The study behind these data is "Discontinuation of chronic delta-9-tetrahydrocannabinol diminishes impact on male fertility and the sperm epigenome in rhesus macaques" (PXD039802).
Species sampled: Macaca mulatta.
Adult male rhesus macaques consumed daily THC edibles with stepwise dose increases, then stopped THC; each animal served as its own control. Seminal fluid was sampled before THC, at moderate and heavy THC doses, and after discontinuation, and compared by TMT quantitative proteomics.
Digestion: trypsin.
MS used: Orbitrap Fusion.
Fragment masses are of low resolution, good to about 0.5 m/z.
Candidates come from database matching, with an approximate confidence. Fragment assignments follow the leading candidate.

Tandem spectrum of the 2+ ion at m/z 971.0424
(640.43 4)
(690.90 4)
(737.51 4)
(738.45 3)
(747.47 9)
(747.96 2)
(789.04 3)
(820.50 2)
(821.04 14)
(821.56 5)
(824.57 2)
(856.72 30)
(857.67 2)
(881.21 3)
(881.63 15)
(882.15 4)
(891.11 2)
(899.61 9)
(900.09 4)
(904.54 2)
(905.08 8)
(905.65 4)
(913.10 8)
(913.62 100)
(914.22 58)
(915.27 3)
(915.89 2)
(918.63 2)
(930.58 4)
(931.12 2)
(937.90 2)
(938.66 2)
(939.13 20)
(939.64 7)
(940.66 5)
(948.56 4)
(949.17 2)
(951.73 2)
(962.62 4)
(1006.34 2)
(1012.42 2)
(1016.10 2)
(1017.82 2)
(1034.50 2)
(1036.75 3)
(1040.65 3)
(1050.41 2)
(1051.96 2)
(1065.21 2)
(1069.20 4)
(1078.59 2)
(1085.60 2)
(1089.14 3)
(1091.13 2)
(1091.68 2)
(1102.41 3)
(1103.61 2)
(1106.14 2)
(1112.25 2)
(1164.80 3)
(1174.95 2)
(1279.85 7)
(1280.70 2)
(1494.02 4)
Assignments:
b(1): 737.51
b(3): 1036.75
b(4): 1164.80
b(5): 1279.85
b(7): 1494.02
b(7)++: 747.47
b(8)++: 821.04
b(9)++: 856.72
b(10)++: 913.62
b(5) M+1: 1280.70
Best candidate: [TMTpro]-K[TMTpro]WIQDTIM[Oxidation]ANP
Estimated probability: 0.99
PTMs: a TMTpro tag on the N-terminus, a TMTpro tag on K1 and oxidation on M8
Formula: C75[13C]14H143N17[15N]4O24S
Monoisotopic mass: 1940.0687 Da
Precursor error: +0.8 ppm
Matched intensity: 41%
Backbone bonds with an ion: 8 of 10
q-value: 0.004
Precursor neutral mass: 1940.070 Da
Stretches of unproven order: W2-I3, T6-I7